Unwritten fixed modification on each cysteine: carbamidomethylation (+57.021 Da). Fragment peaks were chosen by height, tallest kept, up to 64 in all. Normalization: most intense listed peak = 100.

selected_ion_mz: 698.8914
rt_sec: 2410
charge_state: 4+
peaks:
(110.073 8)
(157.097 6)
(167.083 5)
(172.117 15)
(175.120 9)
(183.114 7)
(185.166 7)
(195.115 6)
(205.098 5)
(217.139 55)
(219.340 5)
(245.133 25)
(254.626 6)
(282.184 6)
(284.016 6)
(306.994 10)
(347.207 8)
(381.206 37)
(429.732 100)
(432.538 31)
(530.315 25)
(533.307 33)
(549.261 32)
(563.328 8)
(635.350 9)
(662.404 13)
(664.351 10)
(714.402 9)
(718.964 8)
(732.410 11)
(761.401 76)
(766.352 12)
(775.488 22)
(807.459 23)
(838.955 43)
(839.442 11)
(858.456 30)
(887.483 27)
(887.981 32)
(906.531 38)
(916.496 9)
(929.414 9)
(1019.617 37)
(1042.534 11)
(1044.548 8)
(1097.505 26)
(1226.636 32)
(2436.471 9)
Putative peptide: MILLQHAVLPPPKQPSPSPPMSVATR
Estimated probability: 99%
Modifications: none | Theoretical neutral mass: 2791.5241 Da | Mass error: +4.4 ppm | Cleavages seen: 13 of 25 | From protein: Zinc finger matrin-type protein 3 (ZMAT3, Q9HA38) | Organism: Homo sapiens | Order not shown by the fragments: M1-I2, L3-A7, P11-Q14, P15-S16, P17-S18, S22-V23, A24-T25
Labelled peaks: imm. H 110.073, y1 175.120, int(PP) 195.115, a2 217.139, b2 245.133, y3 347.207, y7++ 381.206, y8++ 429.732, y5 533.307, y6 664.351, y7 761.401, b7 807.459, y16++ 838.955, y8 858.456, y17++ 887.483, y17++ isotope 887.981, b8 906.531, b9 1019.617, y10 1042.534, y12 1226.636

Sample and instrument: Organism: Homo sapiens. Peptides were produced with trypsin as the protease. Fragmentation was carried out by HCD.